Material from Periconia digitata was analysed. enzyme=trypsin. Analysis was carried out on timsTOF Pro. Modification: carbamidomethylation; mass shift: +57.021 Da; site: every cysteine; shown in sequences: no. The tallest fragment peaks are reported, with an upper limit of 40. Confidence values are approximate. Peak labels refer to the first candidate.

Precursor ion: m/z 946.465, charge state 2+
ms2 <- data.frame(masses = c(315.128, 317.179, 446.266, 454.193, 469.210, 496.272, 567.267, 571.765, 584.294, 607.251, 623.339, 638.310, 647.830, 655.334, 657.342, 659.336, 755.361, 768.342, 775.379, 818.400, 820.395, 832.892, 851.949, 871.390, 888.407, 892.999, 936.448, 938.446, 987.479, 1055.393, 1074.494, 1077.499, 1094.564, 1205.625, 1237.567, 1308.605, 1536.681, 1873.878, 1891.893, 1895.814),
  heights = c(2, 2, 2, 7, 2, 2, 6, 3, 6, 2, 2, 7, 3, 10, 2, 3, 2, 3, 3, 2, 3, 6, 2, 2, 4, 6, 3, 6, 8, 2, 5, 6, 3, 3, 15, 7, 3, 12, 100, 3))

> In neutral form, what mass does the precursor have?
Take the m/z, subtract 1.00728, multiply what remains by 2, and you get 1890.915 Da.

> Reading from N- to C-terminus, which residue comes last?
Residue: lysine (K).

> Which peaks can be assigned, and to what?
| m/z | ion |
|---|---|
| 496.272 | y4 |
| 659.336 | y5 +Y |
| 888.407 | y8 +DGG |
| 987.479 | y9 +V |
| 1074.494 | y10 +S |
| 1237.567 | y11 +Y |
| 1308.605 | y12 +A |
| 832.892 | y15++ +QDL |
| 584.294 | b5 |
| 655.334 | b6 +A |
| 818.400 | b7 +Y |
| 755.361 | y7-H2O |
| 871.390 | y8-NH3 |
| 454.193 | b4-NH3 |
| 567.267 | b5-NH3 |
| 638.310 | b6-NH3 |
| 1891.893 | p |

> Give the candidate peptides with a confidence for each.
QVQDLAYSVDGGYTFTK
Estimated probability: 0.90

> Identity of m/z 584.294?
The peak at m/z 584.294 belongs to b5, i.e. the first 5 residues (QVQDL), charge 1+.

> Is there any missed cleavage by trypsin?
No.